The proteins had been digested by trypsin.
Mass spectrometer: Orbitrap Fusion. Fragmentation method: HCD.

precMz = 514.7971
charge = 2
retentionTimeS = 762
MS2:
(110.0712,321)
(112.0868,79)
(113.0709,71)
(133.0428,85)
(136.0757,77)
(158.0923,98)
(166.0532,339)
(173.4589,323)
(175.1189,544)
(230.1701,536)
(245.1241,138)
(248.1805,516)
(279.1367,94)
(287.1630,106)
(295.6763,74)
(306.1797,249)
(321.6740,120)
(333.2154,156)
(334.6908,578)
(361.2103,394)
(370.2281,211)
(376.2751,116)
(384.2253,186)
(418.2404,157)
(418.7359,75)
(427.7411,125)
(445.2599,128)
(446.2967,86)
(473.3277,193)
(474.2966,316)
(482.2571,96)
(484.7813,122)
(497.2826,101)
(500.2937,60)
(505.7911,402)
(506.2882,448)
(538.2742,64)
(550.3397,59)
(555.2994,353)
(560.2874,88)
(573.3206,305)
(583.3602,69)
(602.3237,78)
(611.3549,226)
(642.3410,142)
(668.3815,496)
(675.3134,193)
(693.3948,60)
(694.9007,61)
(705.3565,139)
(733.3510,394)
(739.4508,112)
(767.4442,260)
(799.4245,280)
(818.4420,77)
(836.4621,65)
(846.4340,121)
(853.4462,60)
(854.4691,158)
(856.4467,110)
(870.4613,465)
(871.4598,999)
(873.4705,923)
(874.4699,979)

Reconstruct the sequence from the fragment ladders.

Precursor m/z 514.7971 at 2+ works out to 1027.580 Da neutral mass.

y series, read from the C-terminus, beginning at water plus a proton (19.018):
y1 175.1189: +156.1011 = R
y? 418.2404: +243.1215 = a gap (could be R + S, in either order)
y? 555.2994: +137.0590 = H
Subtract the last y ion from the whole peptide (MH+): 473.29 = a gap (could be F + P, or L/I + M, after taking off the terminal +229.16, in either order)

b series, read from the N-terminus, starting from a proton (1.007):
b1 361.2103: +360.2030 = M with the terminal +229.16
b2 474.2966: +113.0863 = L/I
b3 611.3549: +137.0583 = H
b4 668.3815: +57.0266 = G
b5 767.4442: +99.0627 = V
b6 854.4691: +87.0249 = S
Spacing between the final b ion and MH+ minus water: 156.11 = R

matched_peptide = [TMT6plex]-MIHGVSR; calculated_mass = 1027.580 Da. Caveat: nothing in these steps tells L from I.

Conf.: 99%
Ions assigned:
| m/z | ion |
|---|---|
| 110.0712 | immonium H |
| 112.0868 | immonium R-NH3 |
| 158.0923 | y1-NH3 |
| 175.1189 | y1 |
| 230.1701 | tag ion |
| 245.1241 | y2-NH3 |
| 333.2154 | a1 |
| 334.6908 | b4(2+) |
| 361.2103 | b1 |
| 384.2253 | b5(2+) |
| 418.2404 | y4 |
| 418.7359 | b6-H2O(2+) |
| 427.7411 | b6(2+) |
| 446.2967 | a2 |
| 474.2966 | b2 |
| 505.7911 | precursor-H2O(2+) |
| 506.2882 | precursor-NH3(2+) |
| 538.2742 | y5-NH3 |
| 555.2994 | y5 |
| 583.3602 | a3 |
| 611.3549 | b3 |
| 668.3815 | b4 |
| 739.4508 | a5 |
| 767.4442 | b5 |
| 836.4621 | b6-H2O |
| 854.4691 | b6 |